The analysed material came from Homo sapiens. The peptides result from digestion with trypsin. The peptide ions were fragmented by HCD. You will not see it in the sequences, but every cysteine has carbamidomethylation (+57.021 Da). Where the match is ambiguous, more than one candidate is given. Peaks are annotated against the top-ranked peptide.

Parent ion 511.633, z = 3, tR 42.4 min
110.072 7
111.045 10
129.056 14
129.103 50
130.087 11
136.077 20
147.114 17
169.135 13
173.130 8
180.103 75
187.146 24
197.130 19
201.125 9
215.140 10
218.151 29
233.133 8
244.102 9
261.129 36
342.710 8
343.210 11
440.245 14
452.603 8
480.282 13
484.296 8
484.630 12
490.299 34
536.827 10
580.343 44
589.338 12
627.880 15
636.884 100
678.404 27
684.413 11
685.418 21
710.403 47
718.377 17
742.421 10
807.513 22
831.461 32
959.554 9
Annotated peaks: y1 +K 147.114, y2 +A 218.151, y5 +NKE 589.338, y6 +E 718.377, y7 +L 831.461, y8 +K 959.554, y8++ 480.282, y9++ +L 536.827, y10++ +S 580.343, y11++ +L 636.884, y12++ +M[+15.9949] 710.403, b2 +LM[+15.9949] 261.129, y1-H2O 129.103, y1-NH3 130.087, y2-NH3 201.125, y11-H2O++ 627.880, y12-CH4SO++ 678.404, b2-CH4SO 197.130, b6-H2O 684.413, b6-H2O++ 342.710, a2 233.133, p-CH4SO+++ 490.299
Peptide call: LM[+15.9949]LSLKLENKEAK, 99%
Modified residues: oxidation on M2
Cleavages seen: 10 of 12
Measured neutral mass: 1531.877 Da